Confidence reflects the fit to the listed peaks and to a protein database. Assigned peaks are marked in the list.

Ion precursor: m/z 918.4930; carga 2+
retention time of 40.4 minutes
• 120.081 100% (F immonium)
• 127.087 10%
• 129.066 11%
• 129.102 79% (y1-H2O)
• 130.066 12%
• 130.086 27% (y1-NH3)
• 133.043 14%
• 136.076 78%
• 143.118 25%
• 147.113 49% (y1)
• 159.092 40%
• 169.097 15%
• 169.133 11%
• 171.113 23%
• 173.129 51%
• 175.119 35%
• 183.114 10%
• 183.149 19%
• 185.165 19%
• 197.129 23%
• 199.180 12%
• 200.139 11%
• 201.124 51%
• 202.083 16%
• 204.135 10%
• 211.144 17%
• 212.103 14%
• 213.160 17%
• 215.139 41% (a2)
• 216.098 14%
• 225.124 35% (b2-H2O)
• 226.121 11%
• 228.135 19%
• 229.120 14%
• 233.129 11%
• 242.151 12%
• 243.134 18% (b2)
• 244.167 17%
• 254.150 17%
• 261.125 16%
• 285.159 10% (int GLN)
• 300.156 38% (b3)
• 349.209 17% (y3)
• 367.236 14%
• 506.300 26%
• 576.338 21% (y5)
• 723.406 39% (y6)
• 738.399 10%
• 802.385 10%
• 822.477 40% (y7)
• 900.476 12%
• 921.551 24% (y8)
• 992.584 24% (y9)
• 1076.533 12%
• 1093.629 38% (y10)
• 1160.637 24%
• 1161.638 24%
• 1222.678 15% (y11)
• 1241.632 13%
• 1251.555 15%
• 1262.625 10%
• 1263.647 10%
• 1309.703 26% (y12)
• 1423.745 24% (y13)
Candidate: ELGLNSETAVVFNLTTK
How sure: confident
Calculated mass: 1834.9676 Da | Explained intensity: 44% | Backbone bonds with an ion: 13 of 16 | Order not fixed by the main ion series: E1-L2, N13-L14

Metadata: Protein digestion was performed with trypsin. Instrument used: Q Exactive HF. Fragmentation used: HCD.